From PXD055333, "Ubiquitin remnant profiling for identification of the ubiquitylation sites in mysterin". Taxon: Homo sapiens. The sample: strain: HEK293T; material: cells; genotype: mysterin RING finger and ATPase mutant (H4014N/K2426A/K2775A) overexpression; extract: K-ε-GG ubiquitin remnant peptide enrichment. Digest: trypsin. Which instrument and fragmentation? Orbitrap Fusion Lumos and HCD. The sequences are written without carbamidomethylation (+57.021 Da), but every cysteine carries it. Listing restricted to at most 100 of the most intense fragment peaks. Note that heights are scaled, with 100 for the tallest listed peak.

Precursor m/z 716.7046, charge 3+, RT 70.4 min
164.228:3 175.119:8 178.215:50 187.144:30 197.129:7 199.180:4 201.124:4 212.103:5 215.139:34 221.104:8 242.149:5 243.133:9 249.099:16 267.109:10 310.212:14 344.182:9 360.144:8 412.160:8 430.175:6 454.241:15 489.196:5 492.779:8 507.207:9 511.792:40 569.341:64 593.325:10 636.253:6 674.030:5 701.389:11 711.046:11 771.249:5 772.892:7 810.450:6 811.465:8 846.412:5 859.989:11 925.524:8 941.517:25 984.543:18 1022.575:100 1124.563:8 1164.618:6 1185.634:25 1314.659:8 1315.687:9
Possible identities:
1) LTIEFTEEYPNK(+114.04)PPTVR	secure
Monoisotopic mass: 2147.0899 Da; Mass error: +1.0 ppm; Share of listed intensity explained: 62%; Protein's organism: Homo sapiens; Precursor neutral mass: 2147.092 Da
Peak assignments: 175.119 (y1+), 187.144 (a2+), 197.129 (b2-H2O+), 201.124 (int TV), 212.103 (int PN), 215.139 (b2+), 243.133 (int IE), 310.212 (b3-H2O+), 344.182 (int TIE), 454.241 (int PNK(+114.04)), 507.207 (int EFTE), 511.792 (y8++), 569.341 (y5+), 593.325 (y9++), 772.892 (y12++), 811.465 (y6+), 846.412 (y13++), 925.524 (y7+), 1022.575 (y8+), 1185.634 (y9+), 1314.659 (y10+)